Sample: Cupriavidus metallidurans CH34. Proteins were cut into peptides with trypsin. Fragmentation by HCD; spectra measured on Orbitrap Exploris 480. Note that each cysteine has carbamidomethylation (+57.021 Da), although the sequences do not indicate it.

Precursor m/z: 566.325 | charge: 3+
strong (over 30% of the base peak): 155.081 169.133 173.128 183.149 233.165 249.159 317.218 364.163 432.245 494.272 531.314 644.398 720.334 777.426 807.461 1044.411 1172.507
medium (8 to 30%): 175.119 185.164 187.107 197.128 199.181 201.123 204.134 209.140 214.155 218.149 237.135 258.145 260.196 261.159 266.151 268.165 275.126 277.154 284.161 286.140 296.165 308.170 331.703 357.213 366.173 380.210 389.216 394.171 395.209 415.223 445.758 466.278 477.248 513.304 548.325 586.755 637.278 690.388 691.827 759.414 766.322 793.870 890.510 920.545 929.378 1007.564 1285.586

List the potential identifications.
{"KEHVPVSIYLVN[Deamidated]GIK": "99%"}

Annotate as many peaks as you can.
y2 at 260.196 | y3 at 317.218 | y4 at 432.245 | y5 at 531.314 | y6 at 644.398 | y7 at 807.461 | y8 at 920.545 | b2 at 258.145 | b4 at 494.272 | b5^2 at 296.165 | b6 at 690.388 | b7 at 777.426 | b7^2 at 389.216 | b8 at 890.510 | b8^2 at 445.758 | b4-17 at 477.248 | b7-18 at 759.414 | b7-18^2 at 380.210 | a4 at 466.278 | int(VP-28) at 169.133 | int(SI-28) at 173.128 | int(VS) at 187.107 | int(VP) at 197.128 | int(SI) at 201.123 | int(HV-28) at 209.140 | int(HV) at 237.135 | int(IY-28) at 249.159 | int(PVS-18) at 266.151 | int(IY) at 277.154 | int(PVS) at 284.161 | int(N[Deamidated]GI) at 286.140

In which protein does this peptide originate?
RNA-binding protein Hfq (hfq, Q1LLJ6), residues 18 to 32.

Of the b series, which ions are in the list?
b2, b4, b5, b6, b7 and b8.